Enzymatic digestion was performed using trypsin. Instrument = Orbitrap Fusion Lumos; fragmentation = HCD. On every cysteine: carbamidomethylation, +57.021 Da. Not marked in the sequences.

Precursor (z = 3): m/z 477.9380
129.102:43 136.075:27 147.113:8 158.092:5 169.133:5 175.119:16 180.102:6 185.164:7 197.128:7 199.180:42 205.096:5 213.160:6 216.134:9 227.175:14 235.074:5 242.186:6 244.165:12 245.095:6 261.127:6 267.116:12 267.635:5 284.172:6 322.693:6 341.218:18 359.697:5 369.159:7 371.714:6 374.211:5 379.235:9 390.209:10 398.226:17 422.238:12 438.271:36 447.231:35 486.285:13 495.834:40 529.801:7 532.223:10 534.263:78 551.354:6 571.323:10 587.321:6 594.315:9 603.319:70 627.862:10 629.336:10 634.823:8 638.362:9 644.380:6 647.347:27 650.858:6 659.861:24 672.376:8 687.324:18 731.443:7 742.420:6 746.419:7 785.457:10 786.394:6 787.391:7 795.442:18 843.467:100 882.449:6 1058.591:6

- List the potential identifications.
  ILM(+15.99)SKPVLSGGTGR - very high

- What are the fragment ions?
    158.09 y1-NH3
  169.13 int. PV-CO
  175.12 y1
  185.16 int. VL-CO
  197.13 int. PV
  199.18 a2
  213.16 int. VL
  216.13 int. SK
  227.18 b2
  235.07 int. M(+15.99)S
  261.13 int. LM(+15.99)
  267.64 y6++
  374.21 b3
  390.21 y4
  422.24 y9++
  447.23 y5
  486.29 y10++
  529.80 y11++
  534.26 y6
  571.32 b5-H2O
  594.32 y12-H2O++
  603.32 y12++
  627.86 y13-CH4SO++
  647.35 y7
  650.86 y13-H2O++
  659.86 y13++
  746.42 y8
  785.46 b7
  843.47 y9
  1058.59 y11